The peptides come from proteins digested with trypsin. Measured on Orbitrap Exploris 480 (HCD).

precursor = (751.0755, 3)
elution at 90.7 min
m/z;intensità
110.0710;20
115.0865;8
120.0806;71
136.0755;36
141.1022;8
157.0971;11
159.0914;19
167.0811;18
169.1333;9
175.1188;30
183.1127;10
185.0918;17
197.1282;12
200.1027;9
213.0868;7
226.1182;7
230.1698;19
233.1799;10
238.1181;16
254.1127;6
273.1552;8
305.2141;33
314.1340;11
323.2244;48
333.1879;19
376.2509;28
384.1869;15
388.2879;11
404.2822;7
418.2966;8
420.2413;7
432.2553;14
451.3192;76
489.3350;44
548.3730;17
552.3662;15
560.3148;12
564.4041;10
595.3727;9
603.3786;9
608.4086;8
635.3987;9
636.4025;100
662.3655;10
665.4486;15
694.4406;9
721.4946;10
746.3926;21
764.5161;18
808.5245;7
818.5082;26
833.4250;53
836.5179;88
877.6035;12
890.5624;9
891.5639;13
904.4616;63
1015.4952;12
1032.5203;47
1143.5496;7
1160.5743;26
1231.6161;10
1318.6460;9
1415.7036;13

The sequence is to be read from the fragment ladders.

At charge 3+, a precursor m/z of 751.0755 gives a neutral mass of 2250.205 Da.

The y-ion series, read from the C-terminus, with a start of 19.018 (water plus a proton):
y1 175.1188: +156.1010 = R
y3 333.1879: +158.0691 = a gap, perhaps A + S, or G + T
y4 432.2553: +99.0674 = V
y5 560.3148: +128.0595 = Q
y6 746.3926: +186.0778 = W
y7 833.4250: +87.0324 = S
y8 904.4616: +71.0366 = A
y9 1032.5203: +128.0587 = Q
y10 1160.5743: +128.0540 = Q
y11 1231.6161: +71.0418 = A
y12 1318.6460: +87.0299 = S
y13 1415.7036: +97.0576 = P
From the end of the y ladder to the whole peptide (MH+): 835.51 = a gap (residues unknown)

b ladder as read from the N-terminus, with a proton (1.007) as the base:
b1 376.2509: +375.2436 = A with the terminal +304.21
b2 489.3350: +113.0841 = L/I
b3 636.4025: +147.0675 = F
b5 836.5179: +200.1154 = a gap, perhaps L/I + S, or T + V

From these steps alone: [TMTpro]-ALF<200.1154>PSAQQASWQV<158.0691>R. Read L as L or I.

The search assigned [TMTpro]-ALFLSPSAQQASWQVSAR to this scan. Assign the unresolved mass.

200.1154 Da is LS, whose residues add up to 200.116.
158.0691 Da is SA, whose residues add up to 158.069.
Whole peptide: calculated 2250.208 Da, measured 2250.205.

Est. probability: 99%
Fragment assignments:
120.0806 imm. F
157.0971 int. SP-28
159.0914 imm. W
167.0811 int. SP-18
175.1188 y1
185.0918 int. SP
200.1027 int. AQ
305.2141 whole tag
333.1879 y3
376.2509 b1
384.1869 int. PSAQ
432.2553 y4
489.3350 b2
560.3148 y5
608.4086 a3
636.4025 b3
746.3926 y6
808.5245 a5
818.5082 b5-18
833.4250 y7
836.5179 b5
904.4616 y8
1015.4952 y9-17
1032.5203 y9
1143.5496 y10-17
1160.5743 y10
1231.6161 y11
1318.6460 y12
1415.7036 y13